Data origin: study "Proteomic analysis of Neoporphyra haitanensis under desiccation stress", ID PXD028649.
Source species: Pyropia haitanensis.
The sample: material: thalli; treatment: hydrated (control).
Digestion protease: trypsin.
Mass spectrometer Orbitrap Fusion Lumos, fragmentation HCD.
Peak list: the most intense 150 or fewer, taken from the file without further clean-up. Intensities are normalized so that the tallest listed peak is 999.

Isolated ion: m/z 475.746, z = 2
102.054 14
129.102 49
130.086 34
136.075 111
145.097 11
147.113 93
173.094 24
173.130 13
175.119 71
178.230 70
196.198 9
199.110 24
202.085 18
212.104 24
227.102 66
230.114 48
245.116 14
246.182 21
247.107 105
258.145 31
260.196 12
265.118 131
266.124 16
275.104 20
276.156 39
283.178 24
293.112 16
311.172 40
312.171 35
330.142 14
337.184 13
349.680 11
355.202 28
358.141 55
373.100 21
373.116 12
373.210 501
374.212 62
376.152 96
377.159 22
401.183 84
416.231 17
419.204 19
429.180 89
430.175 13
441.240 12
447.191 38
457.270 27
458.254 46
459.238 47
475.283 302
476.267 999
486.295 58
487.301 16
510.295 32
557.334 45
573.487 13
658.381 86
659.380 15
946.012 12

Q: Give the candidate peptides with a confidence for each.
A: EYTAIPEK - 0.99

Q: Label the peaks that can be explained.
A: y3 (373.210), a2 (265.118), immonium Y (136.075), b3-H2O (376.152), y1 (147.113), y6 (658.381), int. PE (227.102), y3 isotope (374.212), y4 (486.295), y1-H2O (129.102), y5 (557.334), y2 (276.156), b4-H2O (447.191), y1-NH3 (130.086), y2-H2O (258.145), y3-H2O (355.202), int. PE-CO (199.110), int. TA (173.094), b3-H2O isotope (377.159), b2-H2O (275.104), y4 isotope (487.301), a2 isotope (266.124), b2 (293.112), y6 isotope (659.380), a1 (102.054), int. TA-CO (145.097)

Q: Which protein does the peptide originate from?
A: ATP-dependent zinc metalloprotease FtsH (ftsH, Q1XDF9, Pyropia yezoensis), residues 614 to 621 (not unique: other genes encoding it, 1).

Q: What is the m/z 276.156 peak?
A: The ion y2 accounts for m/z 276.156: the last 2 residues (EK), charge 1+.

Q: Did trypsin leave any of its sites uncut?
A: Zero.

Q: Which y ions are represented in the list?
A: y1, y2, y3, y4, y5 and y6.